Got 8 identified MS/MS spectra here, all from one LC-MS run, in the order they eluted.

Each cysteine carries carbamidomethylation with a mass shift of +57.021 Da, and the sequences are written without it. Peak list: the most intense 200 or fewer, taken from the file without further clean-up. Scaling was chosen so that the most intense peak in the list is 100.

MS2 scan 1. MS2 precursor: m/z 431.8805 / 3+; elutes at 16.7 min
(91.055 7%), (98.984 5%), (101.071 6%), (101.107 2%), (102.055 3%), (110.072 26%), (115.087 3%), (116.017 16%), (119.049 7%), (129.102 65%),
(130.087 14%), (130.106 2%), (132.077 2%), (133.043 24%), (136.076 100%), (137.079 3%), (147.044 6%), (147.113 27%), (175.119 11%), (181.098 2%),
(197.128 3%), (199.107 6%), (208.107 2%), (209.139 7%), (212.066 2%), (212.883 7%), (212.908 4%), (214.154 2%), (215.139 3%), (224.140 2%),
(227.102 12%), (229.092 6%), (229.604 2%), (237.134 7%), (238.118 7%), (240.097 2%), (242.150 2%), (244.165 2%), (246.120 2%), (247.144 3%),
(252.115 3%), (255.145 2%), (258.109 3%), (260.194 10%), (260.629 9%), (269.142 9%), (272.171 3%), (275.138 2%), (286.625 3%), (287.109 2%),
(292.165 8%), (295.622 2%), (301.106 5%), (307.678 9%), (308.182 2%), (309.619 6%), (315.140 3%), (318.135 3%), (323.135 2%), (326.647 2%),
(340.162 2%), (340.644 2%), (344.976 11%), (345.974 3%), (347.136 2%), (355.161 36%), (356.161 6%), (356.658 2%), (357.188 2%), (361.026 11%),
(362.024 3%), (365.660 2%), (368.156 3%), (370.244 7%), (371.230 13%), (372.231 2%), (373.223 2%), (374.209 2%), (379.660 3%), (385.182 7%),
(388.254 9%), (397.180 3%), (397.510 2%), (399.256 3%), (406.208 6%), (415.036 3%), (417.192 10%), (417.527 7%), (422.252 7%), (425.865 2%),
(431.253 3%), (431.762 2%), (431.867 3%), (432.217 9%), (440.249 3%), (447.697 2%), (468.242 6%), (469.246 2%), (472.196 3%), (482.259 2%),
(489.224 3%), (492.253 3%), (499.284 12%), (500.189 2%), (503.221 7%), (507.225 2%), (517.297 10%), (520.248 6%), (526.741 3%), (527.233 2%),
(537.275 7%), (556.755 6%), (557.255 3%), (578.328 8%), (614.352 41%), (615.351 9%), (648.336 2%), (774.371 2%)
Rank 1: YKNNCPEQLK [0.99]
Interpreted peaks: y1 (147.113) | y2 (260.194) | y3 (388.254) | y4 (517.297) | y5 (614.352) | y5++ (307.678) | b2 (292.165) | b3 (406.208) | b4 (520.248) | b4++ (260.629) | b5++ (340.644) | y1-H2O (129.102) | y1-NH3 (130.087) | y3-H2O (370.244) | y3-NH3 (371.230) | y4-H2O (499.284) | b2-NH3 (275.138) | b4-NH3 (503.221) | b4-NH3++ (252.115) | a4 (492.253) | internal PEQ (355.161) | internal KNN (357.188) | internal PEQL (468.242) | Q immonium (101.071) | K immonium (101.107) | E immonium (102.055) | C(cam) immonium (133.043) | Y immonium (136.076) | y1-H2O iso1 (130.106) | Y immonium iso1 (137.079) | y5++ iso1 (308.182) | internal PEQ iso1 (356.161) | y3-NH3 iso1 (372.231) | internal PEQL iso1 (469.246) | y5 iso1 (615.351)

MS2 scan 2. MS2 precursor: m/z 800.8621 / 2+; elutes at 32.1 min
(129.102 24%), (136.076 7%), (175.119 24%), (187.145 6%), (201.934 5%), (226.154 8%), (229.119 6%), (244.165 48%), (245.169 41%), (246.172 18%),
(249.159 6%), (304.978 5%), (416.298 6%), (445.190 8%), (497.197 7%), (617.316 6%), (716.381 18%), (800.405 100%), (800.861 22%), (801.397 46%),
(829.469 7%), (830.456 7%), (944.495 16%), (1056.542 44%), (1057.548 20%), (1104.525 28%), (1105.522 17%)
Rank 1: TEEHCDIVAFSHR [0.99]
Interpreted peaks: y1 (175.119) | y5 (617.316) | y6 (716.381) | y7 (829.469) | y8 (944.495) | y9 (1104.525) | b4 (497.197) | parent++ (800.861) | y9 iso1 (1105.522)

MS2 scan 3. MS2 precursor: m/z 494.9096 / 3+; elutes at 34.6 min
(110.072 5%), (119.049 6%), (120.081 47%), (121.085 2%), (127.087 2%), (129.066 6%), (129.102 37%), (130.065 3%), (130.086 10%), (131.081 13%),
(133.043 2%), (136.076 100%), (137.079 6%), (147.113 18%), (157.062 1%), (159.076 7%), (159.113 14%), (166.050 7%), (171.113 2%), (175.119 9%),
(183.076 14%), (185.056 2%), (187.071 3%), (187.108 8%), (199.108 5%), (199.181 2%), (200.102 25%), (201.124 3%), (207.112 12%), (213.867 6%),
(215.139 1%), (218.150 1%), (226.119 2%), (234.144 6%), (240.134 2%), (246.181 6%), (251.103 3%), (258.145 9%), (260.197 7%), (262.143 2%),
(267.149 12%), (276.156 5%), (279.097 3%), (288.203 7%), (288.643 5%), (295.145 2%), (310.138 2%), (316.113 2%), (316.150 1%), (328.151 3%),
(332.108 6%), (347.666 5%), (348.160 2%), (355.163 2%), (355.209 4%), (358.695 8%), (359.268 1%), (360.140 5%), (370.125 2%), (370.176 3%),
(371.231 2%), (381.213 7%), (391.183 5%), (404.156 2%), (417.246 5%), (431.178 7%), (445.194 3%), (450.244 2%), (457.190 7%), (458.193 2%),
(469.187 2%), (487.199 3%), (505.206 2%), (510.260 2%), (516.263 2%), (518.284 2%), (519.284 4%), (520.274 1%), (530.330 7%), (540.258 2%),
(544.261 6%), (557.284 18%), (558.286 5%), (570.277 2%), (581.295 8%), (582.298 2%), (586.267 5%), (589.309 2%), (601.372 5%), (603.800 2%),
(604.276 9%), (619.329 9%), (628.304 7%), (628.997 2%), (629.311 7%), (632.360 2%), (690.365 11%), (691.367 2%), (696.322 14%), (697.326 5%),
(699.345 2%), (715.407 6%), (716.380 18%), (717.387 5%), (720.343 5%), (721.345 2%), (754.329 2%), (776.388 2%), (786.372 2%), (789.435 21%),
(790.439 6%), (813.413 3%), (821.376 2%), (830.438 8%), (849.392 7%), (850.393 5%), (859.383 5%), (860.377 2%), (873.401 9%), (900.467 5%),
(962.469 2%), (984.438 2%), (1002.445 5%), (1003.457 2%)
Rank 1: CDKTVYPTEELK [0.99]
Interpreted peaks: y1 (147.113) | y2 (260.197) | y4 (518.284) | y5 (619.329) | y6 (716.380) | y6++ (358.695) | b3 (404.156) | b4 (505.206) | b5 (604.276) | y1-H2O (129.102) | y1-NH3 (130.086) | y3-H2O (371.231) | b4-H2O (487.199) | b5-H2O (586.267) | a1 (133.043) | internal PTE-H2O (310.138) | internal PTE (328.151) | internal TEE (360.140) | internal PTEE (457.190) | internal PTEEL (570.277) | Y immonium (136.076) | Y immonium iso1 (137.079) | internal PTEE iso1 (458.193) | y6 iso1 (717.387)
Likely interfering peptide: FFSVESSASGEHAK, 3+, precursor 494.90. Ions: y2 (218.150) | b2 (295.145) | y3 (355.209) | y6 (628.304) | y7 (699.345) | y8 (786.372) | y9 (873.401) | y10 (1002.445)

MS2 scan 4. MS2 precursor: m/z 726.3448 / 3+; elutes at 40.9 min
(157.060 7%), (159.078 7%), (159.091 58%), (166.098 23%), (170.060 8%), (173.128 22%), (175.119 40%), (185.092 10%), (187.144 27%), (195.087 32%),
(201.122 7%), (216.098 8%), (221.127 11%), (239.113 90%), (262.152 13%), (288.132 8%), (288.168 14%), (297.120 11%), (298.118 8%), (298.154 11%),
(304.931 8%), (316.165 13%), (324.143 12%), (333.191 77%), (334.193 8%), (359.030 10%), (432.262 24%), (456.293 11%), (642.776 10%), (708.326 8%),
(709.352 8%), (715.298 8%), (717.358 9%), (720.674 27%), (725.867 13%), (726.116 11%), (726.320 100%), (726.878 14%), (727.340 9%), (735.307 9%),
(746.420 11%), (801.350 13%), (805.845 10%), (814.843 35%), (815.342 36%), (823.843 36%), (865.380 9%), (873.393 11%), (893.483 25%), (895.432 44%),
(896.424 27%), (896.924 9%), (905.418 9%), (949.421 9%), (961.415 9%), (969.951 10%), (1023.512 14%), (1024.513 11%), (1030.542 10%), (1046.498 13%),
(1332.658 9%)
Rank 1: HTFGGSNGSSGTGHFSQVVWK [0.90]
Interpreted peaks: y2 (333.191) | y3 (432.262) | y6 (746.420) | y7 (893.483) | y8 (1030.542) | y12 (1332.658) | y18++ (896.424) | y19++ (969.951) | b2 (239.113) | b14++ (642.776) | b17++ (823.843) | b18++ (873.393) | y2-NH3 (316.165) | b17-H2O++ (814.843) | parent-NH3+++ (720.674) | internal GH (195.087) | internal SQ (216.098) | W immonium (159.091) | y2 iso1 (334.193) | b17-H2O++ iso1 (815.342) | y18++ iso1 (896.924)

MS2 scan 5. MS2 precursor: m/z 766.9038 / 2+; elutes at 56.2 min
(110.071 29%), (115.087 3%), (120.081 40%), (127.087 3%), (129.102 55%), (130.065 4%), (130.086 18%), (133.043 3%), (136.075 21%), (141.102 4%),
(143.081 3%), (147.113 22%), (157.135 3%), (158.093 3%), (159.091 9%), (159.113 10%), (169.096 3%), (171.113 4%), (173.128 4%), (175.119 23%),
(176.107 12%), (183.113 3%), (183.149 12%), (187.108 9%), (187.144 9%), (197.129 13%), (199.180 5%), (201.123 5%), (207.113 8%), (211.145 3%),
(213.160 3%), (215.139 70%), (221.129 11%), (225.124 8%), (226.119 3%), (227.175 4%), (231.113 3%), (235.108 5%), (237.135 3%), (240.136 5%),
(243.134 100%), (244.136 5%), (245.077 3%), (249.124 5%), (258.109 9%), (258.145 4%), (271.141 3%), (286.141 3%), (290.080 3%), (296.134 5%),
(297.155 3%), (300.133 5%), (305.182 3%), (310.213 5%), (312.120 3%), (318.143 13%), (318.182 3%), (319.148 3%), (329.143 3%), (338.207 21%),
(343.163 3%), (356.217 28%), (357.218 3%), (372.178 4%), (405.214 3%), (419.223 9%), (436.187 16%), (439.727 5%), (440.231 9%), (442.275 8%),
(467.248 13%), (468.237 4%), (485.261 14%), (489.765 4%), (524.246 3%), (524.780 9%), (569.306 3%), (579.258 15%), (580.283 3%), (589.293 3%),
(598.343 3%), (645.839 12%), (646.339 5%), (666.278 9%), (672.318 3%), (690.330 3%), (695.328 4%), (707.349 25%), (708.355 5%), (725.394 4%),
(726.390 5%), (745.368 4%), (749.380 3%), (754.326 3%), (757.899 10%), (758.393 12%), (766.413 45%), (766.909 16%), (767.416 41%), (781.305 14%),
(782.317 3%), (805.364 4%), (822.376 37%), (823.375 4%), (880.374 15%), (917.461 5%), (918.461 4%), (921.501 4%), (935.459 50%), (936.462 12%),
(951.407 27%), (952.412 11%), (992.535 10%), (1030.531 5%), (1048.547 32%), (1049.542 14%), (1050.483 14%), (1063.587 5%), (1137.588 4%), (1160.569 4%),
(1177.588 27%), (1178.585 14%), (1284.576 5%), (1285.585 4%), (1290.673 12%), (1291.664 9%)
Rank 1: ELLEILDKCNGTK [0.99]
Interpreted peaks: y1 (147.113) | y3 (305.182) | y4 (419.223) | y5 (579.258) | y6 (707.349) | y7 (822.376) | y8 (935.459) | y8++ (468.237) | y9 (1048.547) | y9++ (524.780) | y10 (1177.588) | y10++ (589.293) | y11 (1290.673) | y11++ (645.839) | b2 (243.134) | b3 (356.217) | b4 (485.261) | b5 (598.343) | y1-H2O (129.102) | y1-NH3 (130.086) | y6-NH3 (690.330) | y9-H2O (1030.531) | y10-NH3 (1160.569) | b2-H2O (225.124) | b3-H2O (338.207) | b4-H2O (467.248) | a2 (215.139) | parent-H2O++ (757.899) | parent-NH3++ (758.393) | internal LL-CO (199.180) | internal LL (227.175) | C(cam) immonium (133.043) | b2 iso1 (244.136) | b3 iso1 (357.218) | y11++ iso1 (646.339) | y6 iso1 (708.355) | y7 iso1 (823.375) | y8 iso1 (936.462) | y9 iso1 (1049.542) | y10 iso1 (1178.585)

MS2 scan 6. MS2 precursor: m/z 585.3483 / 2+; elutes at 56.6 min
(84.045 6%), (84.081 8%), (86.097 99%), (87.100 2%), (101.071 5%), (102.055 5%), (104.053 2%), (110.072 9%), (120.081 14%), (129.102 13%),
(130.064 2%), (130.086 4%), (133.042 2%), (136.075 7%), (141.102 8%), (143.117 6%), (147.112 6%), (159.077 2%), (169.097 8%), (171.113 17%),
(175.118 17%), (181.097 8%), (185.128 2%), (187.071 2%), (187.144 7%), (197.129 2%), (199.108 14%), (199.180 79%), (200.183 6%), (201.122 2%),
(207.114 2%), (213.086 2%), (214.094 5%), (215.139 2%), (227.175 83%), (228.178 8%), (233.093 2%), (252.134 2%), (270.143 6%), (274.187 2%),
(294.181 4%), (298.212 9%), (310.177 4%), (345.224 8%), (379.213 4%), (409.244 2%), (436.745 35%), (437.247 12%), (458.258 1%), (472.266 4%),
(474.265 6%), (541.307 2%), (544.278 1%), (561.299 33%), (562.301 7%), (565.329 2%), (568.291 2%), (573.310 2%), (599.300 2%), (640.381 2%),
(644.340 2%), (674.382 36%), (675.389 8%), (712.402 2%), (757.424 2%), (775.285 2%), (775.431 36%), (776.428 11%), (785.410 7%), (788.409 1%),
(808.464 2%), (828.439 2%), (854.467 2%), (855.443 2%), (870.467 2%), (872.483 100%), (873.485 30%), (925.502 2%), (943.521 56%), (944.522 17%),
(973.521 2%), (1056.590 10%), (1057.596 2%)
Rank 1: ILAPTLSEAVR [0.99]
Interpreted peaks: y1 (175.118) | y2 (274.187) | y3 (345.224) | y4 (474.265) | y5 (561.299) | y6 (674.382) | y7 (775.431) | y8 (872.483) | y8++ (436.745) | y9 (943.521) | y9++ (472.266) | b2 (227.175) | b3 (298.212) | y7-H2O (757.424) | y7-H2O++ (379.213) | y8-H2O (854.467) | y9-H2O (925.502) | a2 (199.180) | internal AP-CO (141.102) | internal AV-CO (143.117) | internal AP (169.097) | internal AV (171.113) | internal PT-H2O (181.097) | internal LA (185.128) | internal TL-CO (187.144) | internal TL-H2O (197.129) | internal PT (199.108) | internal LS (201.122) | internal TL (215.139) | internal APT-H2O (252.134) | internal APT (270.143) | internal PTLSEA (599.300) | E-H2O immonium (84.045) | L/I immonium (86.097) | E immonium (102.055) | L/I immonium iso1 (87.100) | a2 iso1 (200.183) | b2 iso1 (228.178) | y8++ iso1 (437.247) | y5 iso1 (562.301) | y6 iso1 (675.389) | y7 iso1 (776.428) | y8 iso1 (873.485) | y9 iso1 (944.522)

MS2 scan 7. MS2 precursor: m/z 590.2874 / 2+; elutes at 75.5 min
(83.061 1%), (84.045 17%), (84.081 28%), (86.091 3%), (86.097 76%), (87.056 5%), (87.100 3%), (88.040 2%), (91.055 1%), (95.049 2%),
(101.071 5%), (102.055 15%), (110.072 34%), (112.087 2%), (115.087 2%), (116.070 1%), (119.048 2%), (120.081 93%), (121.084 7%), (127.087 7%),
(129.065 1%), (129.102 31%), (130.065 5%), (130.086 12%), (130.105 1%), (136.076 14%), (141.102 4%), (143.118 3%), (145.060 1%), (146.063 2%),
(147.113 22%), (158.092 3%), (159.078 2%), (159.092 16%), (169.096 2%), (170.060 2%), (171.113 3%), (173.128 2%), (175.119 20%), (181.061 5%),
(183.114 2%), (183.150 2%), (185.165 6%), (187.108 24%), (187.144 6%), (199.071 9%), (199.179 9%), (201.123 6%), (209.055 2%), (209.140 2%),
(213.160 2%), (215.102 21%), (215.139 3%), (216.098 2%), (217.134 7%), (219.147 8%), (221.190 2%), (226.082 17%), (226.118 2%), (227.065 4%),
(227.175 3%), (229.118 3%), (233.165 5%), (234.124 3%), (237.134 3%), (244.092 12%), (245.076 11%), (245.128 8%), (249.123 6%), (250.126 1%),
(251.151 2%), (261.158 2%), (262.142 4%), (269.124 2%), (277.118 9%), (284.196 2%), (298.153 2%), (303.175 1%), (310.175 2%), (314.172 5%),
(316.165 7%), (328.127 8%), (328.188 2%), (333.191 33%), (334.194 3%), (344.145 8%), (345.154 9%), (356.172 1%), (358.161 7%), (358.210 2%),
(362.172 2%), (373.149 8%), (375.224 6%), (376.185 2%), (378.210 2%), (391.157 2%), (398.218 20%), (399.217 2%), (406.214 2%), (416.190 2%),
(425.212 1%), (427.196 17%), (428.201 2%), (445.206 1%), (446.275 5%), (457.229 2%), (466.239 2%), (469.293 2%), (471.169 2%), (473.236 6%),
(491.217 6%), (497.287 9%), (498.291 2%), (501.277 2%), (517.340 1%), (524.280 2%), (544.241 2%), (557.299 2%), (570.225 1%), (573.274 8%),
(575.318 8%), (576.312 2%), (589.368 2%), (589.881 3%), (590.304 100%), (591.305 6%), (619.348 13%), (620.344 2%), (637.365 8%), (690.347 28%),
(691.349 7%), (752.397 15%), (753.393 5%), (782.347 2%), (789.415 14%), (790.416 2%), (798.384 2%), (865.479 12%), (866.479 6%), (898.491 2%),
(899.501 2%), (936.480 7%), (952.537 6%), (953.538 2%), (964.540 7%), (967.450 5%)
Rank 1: ENFVDEIWK [0.99]
Interpreted peaks: y1 (147.113) | y2 (333.191) | y3 (446.275) | y4 (575.318) | y5 (690.347) | y6 (789.415) | y7 (936.480) | b2 (244.092) | b3 (391.157) | y1-H2O (129.102) | y1-NH3 (130.086) | y2-NH3 (316.165) | b2-H2O (226.082) | b2-NH3 (227.065) | b3-H2O (373.149) | a1 (102.055) | a2 (216.098) | internal VD-CO (187.108) | internal VD (215.102) | internal DE (245.076) | internal VDE (344.145) | internal DEI (358.161) | internal FVD (362.172) | internal VDEI (457.229) | internal DEIW (544.241) | E-H2O immonium (84.045) | K-NH3 immonium (84.081) | L/I immonium (86.097) | N immonium (87.056) | D immonium (88.040) | F immonium (120.081) | W immonium (159.092) | L/I immonium iso1 (87.100) | F immonium iso1 (121.084) | y1-H2O iso1 (130.105) | y2 iso1 (334.194) | y5 iso1 (691.349) | y6 iso1 (790.416)

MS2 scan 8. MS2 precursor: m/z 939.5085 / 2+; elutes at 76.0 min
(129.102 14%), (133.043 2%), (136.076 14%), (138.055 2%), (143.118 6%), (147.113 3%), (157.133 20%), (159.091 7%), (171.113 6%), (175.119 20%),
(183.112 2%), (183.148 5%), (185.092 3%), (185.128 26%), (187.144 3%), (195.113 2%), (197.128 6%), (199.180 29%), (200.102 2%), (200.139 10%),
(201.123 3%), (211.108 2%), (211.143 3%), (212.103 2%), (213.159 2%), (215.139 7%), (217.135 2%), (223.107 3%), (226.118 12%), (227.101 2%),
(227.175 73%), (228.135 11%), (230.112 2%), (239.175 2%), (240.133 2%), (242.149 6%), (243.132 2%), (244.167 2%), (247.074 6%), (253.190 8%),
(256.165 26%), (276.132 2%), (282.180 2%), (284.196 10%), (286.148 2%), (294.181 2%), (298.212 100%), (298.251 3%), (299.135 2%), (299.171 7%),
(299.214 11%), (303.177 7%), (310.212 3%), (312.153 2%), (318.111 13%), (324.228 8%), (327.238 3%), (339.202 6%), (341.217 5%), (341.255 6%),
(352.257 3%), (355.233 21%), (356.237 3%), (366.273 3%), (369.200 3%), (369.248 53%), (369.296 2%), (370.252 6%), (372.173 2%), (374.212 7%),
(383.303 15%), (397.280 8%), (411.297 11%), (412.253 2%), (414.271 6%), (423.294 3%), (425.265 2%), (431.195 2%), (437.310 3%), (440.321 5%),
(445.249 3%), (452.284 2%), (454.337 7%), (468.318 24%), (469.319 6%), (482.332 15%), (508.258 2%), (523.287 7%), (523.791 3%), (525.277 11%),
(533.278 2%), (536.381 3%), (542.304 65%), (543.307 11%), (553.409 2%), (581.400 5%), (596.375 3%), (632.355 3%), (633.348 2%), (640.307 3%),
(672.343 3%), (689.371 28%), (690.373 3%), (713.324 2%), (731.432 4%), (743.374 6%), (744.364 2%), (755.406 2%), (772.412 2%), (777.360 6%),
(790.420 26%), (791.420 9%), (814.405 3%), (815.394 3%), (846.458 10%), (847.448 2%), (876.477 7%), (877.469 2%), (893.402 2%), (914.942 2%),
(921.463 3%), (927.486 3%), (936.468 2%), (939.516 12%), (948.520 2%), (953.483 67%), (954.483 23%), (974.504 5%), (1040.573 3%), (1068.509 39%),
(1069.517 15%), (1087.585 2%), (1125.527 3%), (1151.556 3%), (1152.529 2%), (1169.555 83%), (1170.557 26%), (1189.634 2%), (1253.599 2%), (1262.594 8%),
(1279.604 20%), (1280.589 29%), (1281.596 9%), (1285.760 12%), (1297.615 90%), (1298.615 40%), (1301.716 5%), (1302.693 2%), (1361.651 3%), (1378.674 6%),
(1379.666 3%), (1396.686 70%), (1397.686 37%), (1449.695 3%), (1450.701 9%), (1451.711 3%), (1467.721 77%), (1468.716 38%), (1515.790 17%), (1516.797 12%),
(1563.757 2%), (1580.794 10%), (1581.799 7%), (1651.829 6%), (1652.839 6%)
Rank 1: LLAIAVQTDYTFPAAQR [0.99]
Interpreted peaks: y1 (175.119) | y2 (303.177) | y3 (374.212) | y4 (445.249) | y5 (542.304) | y6 (689.371) | y7 (790.420) | y8 (953.483) | y9 (1068.509) | y10 (1169.555) | y11 (1297.615) | y12 (1396.686) | y13 (1467.721) | y14 (1580.794) | y15 (1651.829) | b2 (227.175) | b3 (298.212) | b4 (411.297) | b5 (482.332) | b6 (581.400) | b11 (1189.634) | y2-NH3 (286.148) | y5-NH3 (525.277) | y6-NH3 (672.343) | y7-H2O (772.412) | y10-H2O (1151.556) | y10-NH3 (1152.529) | y11-H2O (1279.604) | y11-NH3 (1280.589) | y11-H2O++ (640.307) | y12-H2O (1378.674) | y13-NH3 (1450.701) | a2 (199.180) | a4 (383.303) | a5 (454.337) | a6 (553.409) | internal AV-CO (143.118) | internal LA-CO (157.133) | internal AV (171.113) | internal LA (185.128) | internal AQ (200.102) | internal VQ-CO (200.139) | internal QT-H2O (212.103) | internal VQ (228.135) | internal QT (230.112) | internal PAA (240.133) | internal AIA (256.165) | internal IAV (284.196) | internal AVQ (299.171) | internal AIAV (355.233) | internal LAIA (369.248) | internal IAVQ (412.253) | Y immonium (136.076) | internal AIAV iso1 (356.237) | internal LAIA iso1 (370.252) | y5 iso1 (543.307) | y6 iso1 (690.373) | y7 iso1 (791.420) | y8 iso1 (954.483) | y9 iso1 (1069.517) | y10 iso1 (1170.557) | y11-NH3 iso1 (1281.596) | y11 iso1 (1298.615) | y12-H2O iso1 (1379.666) | y12 iso1 (1397.686) | y13-NH3 iso1 (1451.711) | y13 iso1 (1468.716) | y14 iso1 (1581.799) | y15 iso1 (1652.839)

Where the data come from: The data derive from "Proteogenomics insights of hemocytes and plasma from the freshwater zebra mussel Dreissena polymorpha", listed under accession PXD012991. The sample is from Dreissena polymorpha. The peptides come from proteins digested with trypsin. The spectra were recorded on Q Exactive.